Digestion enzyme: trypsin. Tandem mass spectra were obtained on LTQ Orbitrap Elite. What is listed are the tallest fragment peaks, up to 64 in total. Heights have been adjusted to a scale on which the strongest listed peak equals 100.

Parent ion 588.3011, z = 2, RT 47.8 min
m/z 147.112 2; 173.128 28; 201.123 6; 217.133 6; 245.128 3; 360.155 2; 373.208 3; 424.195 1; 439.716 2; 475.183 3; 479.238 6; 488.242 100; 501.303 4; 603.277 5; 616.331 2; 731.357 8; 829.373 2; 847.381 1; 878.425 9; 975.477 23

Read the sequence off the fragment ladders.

A precursor at m/z 588.3011 with charge 2+ means a neutral mass of 1174.588 Da.

Beginning at water plus a proton (19.018), read the y ions from the C-terminus:
y1 147.112: +128.094 = K
y3 373.208: +226.096 = a gap that fits E + P (order open)
y4 501.303: +128.095 = K
y5 616.331: +115.028 = D
y6 731.357: +115.026 = D
y7 878.425: +147.068 = F
y8 975.477: +97.052 = P
From the final y ion to the full peptide (MH+): 200.12 = a gap that fits L/I + S, or T + V (order open)

Result: <gap 200.12>PFDDK<gap 226.096>K, incomplete where a mass is shown.

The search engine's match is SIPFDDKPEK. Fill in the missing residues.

The gap of 200.12 is SI, calculated 200.116.
The gap of 226.096 is PE, calculated 226.095.
The peptide's calculated mass is 1174.587 Da.

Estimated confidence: very high, 99%
Peak labels:
147.112  y1+
373.208  y3+
501.303  y4+
616.331  y5+
731.357  y6+
878.425  y7+
439.716  y7++
975.477  y8+
488.242  y8++
201.123  b2+
479.238  y8-H2O++
173.128  a2+
217.133  internal PF-CO
245.128  internal PF
360.155  internal PFD
475.183  internal PFDD
603.277  internal PFDDK